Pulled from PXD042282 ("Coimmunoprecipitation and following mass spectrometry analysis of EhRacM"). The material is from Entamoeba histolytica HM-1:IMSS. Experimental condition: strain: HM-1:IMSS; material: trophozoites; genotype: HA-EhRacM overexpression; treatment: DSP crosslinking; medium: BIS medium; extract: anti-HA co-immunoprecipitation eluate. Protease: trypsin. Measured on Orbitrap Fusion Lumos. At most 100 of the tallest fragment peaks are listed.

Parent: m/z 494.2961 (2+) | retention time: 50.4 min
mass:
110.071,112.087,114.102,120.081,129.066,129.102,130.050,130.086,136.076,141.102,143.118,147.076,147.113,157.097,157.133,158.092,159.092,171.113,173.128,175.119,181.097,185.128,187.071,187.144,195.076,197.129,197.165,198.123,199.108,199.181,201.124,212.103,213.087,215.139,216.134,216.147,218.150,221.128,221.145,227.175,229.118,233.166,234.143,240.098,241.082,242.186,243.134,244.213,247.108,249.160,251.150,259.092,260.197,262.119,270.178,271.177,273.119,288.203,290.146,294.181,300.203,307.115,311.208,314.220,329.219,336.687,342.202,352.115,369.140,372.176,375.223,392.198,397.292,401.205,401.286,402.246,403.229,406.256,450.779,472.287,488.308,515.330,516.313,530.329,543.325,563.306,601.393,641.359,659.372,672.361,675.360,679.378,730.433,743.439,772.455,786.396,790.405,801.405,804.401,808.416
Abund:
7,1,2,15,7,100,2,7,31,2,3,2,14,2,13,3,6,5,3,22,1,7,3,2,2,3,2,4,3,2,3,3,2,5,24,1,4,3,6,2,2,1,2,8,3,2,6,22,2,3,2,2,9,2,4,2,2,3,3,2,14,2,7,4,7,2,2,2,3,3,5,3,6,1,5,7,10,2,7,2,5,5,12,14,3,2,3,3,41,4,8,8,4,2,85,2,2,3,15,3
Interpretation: SKLEELLR
Estimated confidence: 98%
Runners-up: none in contention
Modified residues: none
Formula: C43H78N12O14
Calculated mass: 986.5760 Da
Backbone bonds with an ion: 7 of 7
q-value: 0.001
Measured neutral mass: 986.578 Da
Fragment matches: 112.087 -> imm R-NH3 | 158.092 -> y1-NH3 | 175.119 -> y1 | 198.123 -> b2-H2O | 199.108 -> b2-NH3 | 216.134 -> b2 | 271.177 -> y2-NH3 | 288.203 -> y2 | 311.208 -> b3-H2O | 329.219 -> b3 | 372.176 -> internal LEE | 401.286 -> y3 | 450.779 -> y7++ | 530.329 -> y4 | 641.359 -> y5-H2O | 659.372 -> y5 | 772.455 -> y6